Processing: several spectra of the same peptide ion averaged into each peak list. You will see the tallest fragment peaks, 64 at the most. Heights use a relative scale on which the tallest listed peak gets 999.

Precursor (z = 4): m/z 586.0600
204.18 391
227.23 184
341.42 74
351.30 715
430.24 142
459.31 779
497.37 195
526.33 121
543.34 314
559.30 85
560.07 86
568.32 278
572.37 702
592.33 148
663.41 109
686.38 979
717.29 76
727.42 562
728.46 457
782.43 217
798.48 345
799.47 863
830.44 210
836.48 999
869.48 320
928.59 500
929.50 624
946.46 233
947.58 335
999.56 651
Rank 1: ADDKLIAAAEAC(+57.02)IAELNLNAVR
Certainty: 99%
Could also be: n/a
Modified residues: carbamidomethylation on C12 | Elemental formula: C99H169N29O34S | Matched intensity: 56% | Bonds covered: 11 of 21 | From protein: 5'-methylthioadenosine/S-adenosylhomocysteine nucleosidase (mtnN, P0AF12) | Location: 121-142 | Taxon: Escherichia coli
Interpreted peaks:
y4	459.31
y5	572.37
y6	686.38
y7	799.47
y8	928.59
y9	999.56
b4	430.24
b5	543.34
b7	727.42
b8	798.48
b9	869.48
y7-17	782.43
b11-18(2+) or b5-17	526.33

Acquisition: The sample originates from Escherichia coli. The peptide ions were fragmented by HCD. Fragments were measured at unit resolution, so match them within 0.5 m/z.